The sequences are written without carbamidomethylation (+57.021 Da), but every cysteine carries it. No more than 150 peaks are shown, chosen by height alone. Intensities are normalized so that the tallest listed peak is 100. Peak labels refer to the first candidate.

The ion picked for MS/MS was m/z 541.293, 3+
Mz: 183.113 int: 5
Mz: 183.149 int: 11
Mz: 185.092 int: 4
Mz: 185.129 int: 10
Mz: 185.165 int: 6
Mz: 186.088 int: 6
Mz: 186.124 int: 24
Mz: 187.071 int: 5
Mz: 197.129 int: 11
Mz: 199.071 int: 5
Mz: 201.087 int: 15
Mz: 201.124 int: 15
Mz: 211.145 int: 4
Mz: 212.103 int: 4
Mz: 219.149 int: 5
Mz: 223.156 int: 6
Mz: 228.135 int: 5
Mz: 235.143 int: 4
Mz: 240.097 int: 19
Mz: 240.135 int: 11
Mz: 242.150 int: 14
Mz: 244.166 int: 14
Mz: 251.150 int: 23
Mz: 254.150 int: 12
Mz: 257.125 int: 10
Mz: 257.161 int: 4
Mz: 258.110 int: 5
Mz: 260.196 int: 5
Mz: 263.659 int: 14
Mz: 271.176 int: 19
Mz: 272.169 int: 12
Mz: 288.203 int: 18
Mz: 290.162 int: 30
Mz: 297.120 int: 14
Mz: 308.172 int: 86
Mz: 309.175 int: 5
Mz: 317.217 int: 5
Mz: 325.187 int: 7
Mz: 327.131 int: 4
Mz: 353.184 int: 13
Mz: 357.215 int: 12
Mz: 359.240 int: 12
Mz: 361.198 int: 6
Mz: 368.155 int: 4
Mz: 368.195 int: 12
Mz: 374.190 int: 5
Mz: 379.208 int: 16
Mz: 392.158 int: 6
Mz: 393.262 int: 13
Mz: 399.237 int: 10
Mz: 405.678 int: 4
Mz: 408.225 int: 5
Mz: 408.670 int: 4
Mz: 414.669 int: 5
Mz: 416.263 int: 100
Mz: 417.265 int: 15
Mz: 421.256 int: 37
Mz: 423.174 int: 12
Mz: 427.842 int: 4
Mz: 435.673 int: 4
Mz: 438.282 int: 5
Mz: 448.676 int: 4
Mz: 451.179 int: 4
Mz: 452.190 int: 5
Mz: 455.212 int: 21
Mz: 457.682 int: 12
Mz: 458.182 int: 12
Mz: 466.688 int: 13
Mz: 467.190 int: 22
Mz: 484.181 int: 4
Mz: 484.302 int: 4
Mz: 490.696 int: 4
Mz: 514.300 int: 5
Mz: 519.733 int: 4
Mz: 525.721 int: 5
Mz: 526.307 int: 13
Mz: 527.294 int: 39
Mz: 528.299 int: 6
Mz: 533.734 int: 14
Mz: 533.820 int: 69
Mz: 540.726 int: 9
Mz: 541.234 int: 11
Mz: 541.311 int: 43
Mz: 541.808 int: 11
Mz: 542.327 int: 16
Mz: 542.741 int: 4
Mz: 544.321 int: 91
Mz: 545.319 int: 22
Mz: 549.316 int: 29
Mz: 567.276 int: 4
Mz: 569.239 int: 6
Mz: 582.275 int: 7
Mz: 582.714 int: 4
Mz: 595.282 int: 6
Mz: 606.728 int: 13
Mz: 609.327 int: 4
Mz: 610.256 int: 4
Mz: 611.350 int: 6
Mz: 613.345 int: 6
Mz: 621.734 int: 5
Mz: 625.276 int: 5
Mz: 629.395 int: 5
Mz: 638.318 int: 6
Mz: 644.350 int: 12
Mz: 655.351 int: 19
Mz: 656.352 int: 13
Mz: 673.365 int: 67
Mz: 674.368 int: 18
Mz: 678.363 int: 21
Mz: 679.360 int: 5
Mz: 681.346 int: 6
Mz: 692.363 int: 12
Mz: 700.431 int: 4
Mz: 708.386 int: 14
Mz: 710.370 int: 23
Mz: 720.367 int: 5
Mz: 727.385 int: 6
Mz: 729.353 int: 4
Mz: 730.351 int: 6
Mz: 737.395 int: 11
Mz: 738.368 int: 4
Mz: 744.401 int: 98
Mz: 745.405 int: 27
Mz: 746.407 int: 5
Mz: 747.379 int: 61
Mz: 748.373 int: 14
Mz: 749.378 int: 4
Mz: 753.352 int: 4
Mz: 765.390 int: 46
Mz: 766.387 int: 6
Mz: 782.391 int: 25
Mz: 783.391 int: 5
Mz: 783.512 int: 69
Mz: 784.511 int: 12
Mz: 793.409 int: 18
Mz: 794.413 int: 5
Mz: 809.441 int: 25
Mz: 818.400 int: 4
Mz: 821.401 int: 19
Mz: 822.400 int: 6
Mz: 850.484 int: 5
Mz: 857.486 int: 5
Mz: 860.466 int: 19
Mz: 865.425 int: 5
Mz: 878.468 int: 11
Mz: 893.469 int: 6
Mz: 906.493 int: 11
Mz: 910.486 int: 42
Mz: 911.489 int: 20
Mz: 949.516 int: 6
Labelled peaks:
internal SI-H2O	183.113
internal IA	185.129
internal QG	186.088
internal AE	201.087
internal SI	201.124
internal LH-CO	223.156
internal QE-H2O	240.097
internal LQ	242.150
internal LH	251.150
internal QGA	257.125
internal QE	258.110
y_2-NH3	271.176
y_2	288.203
b_3-H2O	290.162
b_3	308.172
b_3+i	309.175
y_3	359.240
b_7-H2O^2	374.190
internal HLQ	379.208
a_4	393.262
y_4-NH3	399.237
y_4	416.263
y_4+i	417.265
b_4	421.256
y_5-NH3	527.294
y_5-NH3+i	528.299
y_5	544.321
b_5	549.316
y_6-H2O	655.351
y_6-H2O+i	656.352
y_6	673.365
y_6+i	674.368
b_6	678.363
a_7	737.395
y_7	744.401
y_7+i	745.405
y_7+2i	746.407
b_7-H2O	747.379
b_7	765.390
b_7+i	766.387
a_8	850.484
y_8	857.486
b_8-H2O	860.466
b_8	878.468
b_9	949.516
Proposed peptide: GLHLQESIAEQGALR [99%]
Mods: none | Monoisotopic mass: 1620.8584 Da | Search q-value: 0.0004

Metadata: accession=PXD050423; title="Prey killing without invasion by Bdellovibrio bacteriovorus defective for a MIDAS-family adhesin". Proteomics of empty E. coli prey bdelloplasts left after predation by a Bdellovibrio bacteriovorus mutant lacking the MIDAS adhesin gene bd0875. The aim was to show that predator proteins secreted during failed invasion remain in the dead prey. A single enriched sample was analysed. Proteins were digested with trypsin. Spectra were recorded on Q Exactive using HCD fragmentation.